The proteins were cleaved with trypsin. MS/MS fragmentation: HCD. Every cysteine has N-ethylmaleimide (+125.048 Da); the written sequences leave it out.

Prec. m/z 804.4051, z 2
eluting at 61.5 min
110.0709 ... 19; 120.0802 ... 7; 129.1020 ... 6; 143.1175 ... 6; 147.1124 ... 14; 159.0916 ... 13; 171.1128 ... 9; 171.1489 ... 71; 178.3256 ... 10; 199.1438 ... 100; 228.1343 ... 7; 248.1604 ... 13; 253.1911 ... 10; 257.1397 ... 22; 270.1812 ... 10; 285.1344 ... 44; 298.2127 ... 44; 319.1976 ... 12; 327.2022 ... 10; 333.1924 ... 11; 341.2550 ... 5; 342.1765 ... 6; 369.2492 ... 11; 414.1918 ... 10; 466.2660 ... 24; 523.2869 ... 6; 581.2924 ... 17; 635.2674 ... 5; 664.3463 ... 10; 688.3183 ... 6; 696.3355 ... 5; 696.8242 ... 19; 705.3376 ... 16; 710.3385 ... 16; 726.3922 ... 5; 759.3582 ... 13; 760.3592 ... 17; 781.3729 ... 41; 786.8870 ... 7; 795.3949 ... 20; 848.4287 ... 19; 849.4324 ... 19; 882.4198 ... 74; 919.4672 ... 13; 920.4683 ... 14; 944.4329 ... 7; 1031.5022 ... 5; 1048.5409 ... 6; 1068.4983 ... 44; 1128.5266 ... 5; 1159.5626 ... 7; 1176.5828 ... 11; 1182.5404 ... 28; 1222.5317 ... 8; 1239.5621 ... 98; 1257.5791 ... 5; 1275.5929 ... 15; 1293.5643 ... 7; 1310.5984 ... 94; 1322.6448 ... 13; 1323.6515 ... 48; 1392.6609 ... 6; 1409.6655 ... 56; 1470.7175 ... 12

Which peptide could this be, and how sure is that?
VVVAGNWTAEDFATK
Reliability: 0.99
Alternative assignments: none found

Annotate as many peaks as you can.
- b2, 199.14
- y11, 1239.56
- y12, 1310.60
- y8, 882.42
- a2, 171.15
- y13, 1409.67
- y9, 1068.50
- b3, 298.21
- y7, 781.37
- y10, 1182.54
- y4, 466.27
- precursor-H2O^2, 795.39
- y13-NH3^2, 696.82
- y5, 581.29
- y13^2, 705.34
- y6, 710.34
- y1, 147.11
- imm. W, 159.09
- y2, 248.16
- y3, 319.20
- b4, 369.25
- internal VVA, 270.18
- internal VVAG, 327.20
- internal VA, 171.11
- y11-NH3, 1222.53
- imm. F, 120.08
- y12-NH3, 1293.56
- internal VAG, 228.13
- internal VAGN, 342.18
- b6-NH3, 523.29
- y1-H2O, 129.10
- internal VA-CO, 143.12
- y13-H2O^2, 696.34
- b7, 726.39
- a4, 341.26
Probable co-eluting peptide: HFFQQAPSPSFWK/2 at m/z 803.89, with b2 285.13, y2 333.19, y5 664.35, b5 688.32, b6 759.36, y7 848.43, y8 919.47, y11 1322.64